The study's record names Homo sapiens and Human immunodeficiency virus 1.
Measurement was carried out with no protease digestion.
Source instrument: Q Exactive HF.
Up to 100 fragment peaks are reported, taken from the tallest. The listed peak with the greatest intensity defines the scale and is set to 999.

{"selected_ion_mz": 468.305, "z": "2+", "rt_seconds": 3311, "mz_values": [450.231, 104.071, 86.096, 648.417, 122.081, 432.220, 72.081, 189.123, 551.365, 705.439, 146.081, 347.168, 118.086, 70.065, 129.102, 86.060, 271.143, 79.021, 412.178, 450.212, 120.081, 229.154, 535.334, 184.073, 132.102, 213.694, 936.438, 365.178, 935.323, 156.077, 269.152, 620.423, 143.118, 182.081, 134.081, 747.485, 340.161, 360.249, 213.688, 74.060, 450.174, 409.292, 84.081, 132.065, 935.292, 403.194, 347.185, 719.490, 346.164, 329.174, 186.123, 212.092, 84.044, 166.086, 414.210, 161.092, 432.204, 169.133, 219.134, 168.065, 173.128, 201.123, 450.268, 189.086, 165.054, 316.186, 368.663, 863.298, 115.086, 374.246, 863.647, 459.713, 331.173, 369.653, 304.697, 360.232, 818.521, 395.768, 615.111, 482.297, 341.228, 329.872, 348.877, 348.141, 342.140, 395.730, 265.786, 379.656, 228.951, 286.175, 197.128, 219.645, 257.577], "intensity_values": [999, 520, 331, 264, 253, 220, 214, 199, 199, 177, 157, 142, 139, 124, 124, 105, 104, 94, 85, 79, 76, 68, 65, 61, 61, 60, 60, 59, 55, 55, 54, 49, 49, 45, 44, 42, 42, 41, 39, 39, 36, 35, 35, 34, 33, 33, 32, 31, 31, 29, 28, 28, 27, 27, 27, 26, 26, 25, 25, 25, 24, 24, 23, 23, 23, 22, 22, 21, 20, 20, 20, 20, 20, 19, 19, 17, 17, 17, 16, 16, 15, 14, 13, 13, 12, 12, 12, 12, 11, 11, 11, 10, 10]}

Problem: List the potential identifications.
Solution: IARIPPVAV [firm, 98%]

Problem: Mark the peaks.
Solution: immonium L/I = 86.096, b6 = 648.417, immonium V = 72.081, y2 = 189.123, b5 = 551.365, y1 = 118.086, immonium P = 70.065, a6 = 620.423, b7 = 747.485, a7 = 719.490, b7^2 = 374.246, b8 = 818.521, y5 = 482.297, b3 = 341.228